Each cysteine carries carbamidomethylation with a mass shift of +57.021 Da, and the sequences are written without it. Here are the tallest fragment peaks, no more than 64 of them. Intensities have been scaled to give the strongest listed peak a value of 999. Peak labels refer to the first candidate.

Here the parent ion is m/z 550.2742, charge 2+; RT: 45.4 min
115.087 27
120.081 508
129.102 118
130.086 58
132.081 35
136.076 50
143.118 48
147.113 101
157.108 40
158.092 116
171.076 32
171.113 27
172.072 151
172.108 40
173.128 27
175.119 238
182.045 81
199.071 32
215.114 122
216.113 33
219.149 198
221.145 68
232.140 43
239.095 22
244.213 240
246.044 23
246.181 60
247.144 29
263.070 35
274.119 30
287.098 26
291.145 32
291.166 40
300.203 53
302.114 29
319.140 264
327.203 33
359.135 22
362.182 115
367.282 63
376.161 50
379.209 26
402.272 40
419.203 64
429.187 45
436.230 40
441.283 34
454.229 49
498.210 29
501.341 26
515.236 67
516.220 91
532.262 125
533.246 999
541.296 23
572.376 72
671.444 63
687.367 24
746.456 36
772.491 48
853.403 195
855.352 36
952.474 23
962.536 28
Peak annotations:
| m/z | ion |
|---|---|
| 147.113 | y1 |
| 291.166 | y3 |
| 454.229 | y4 |
| 853.403 | y8 |
| 952.474 | y9 |
| 247.144 | b2 |
| 129.102 | y1-H2O |
| 130.086 | y1-NH3 |
| 219.149 | a2 |
| 287.098 | internal GND |
| 120.081 | imm F |
| 136.076 | imm Y |
Best hit: FVGNDLYGSK (99%)
Modified residues: none; Formula: C50H74N12O16; Explained intensity: 25%; Bonds covered: 5 of 9; Taxon: Entamoeba histolytica; Neutral mass: 1098.534 Da; Order not shown by the fragments: G3-L6, G8-S9

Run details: Taxon: Entamoeba histolytica HM-1:IMSS. Conditions of this sample: strain: HM-1:IMSS; material: trophozoites; genotype: empty vector (pEhEx-HA mock); treatment: DSP crosslinking; medium: BIS medium; extract: anti-HA co-immunoprecipitation eluate. Digestion was done with trypsin. What were the spectra measured on? Orbitrap Fusion Lumos.